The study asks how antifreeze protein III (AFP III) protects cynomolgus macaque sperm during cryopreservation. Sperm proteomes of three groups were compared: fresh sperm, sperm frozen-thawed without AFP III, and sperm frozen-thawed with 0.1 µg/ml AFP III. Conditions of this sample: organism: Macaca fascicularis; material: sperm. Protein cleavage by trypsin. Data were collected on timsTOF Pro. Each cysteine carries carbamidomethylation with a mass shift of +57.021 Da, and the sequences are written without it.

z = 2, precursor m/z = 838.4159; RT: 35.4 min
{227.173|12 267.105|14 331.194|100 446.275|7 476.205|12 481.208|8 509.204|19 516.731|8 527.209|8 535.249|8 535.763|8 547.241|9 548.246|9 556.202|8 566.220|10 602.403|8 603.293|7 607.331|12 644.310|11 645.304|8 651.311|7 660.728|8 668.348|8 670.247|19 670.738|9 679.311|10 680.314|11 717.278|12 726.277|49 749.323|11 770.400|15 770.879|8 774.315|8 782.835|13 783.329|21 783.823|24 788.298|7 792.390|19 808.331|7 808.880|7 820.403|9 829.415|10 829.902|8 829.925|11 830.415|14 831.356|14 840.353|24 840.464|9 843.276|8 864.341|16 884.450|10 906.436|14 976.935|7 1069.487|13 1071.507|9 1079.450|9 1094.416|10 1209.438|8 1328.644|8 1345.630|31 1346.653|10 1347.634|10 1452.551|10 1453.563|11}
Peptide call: HENQGILNYYIPSK (secure, 99%)
Molecular formula: C76H114N20O23; Share of listed intensity explained: 36%; Backbone bonds with an ion: 8 of 13; Measured neutral mass: 1674.817 Da; Order not shown by the fragments: H1-E2, N3-Q4, Y10-I11, P12-K14
Matched peaks:
{227.173|12(?) 267.105|14(b2) 331.194|100(y3) 446.275|7(?) 476.205|12(?) 481.208|8(a4) 509.204|19(b4) 516.731|8(?) 527.209|8(?) 535.249|8(b9++) 535.763|8(?) 547.241|9(?) 548.246|9(?) 556.202|8(?) 566.220|10(b5) 602.403|8(?) 603.293|7(?) 607.331|12(y5) 644.310|11(?) 645.304|8(?) 651.311|7(a6) 660.728|8(?) 668.348|8(?) 670.247|19(?) 670.738|9(?) 679.311|10(b6) 680.314|11(?) 717.278|12(?) 726.277|49(?) 749.323|11(?) 770.400|15(y6) 770.879|8(?) 774.315|8(?) 782.835|13(?) 783.329|21(?) 783.823|24(?) 788.298|7(?) 792.390|19(b7) 808.331|7(?) 808.880|7(?) 820.403|9(?) 829.415|10(parent-H2O++) 829.902|8(parent-NH3++) 829.925|11(?) 830.415|14(?) 831.356|14(?) 840.353|24(?) 840.464|9(?) 843.276|8(?) 864.341|16(?) 884.450|10(?) 906.436|14(b8) 976.935|7(?) 1069.487|13(b9) 1071.507|9(?) 1079.450|9(?) 1094.416|10(?) 1209.438|8(?) 1328.644|8(?) 1345.630|31(b11) 1346.653|10(?) 1347.634|10(?) 1452.551|10(?) 1453.563|11(?)}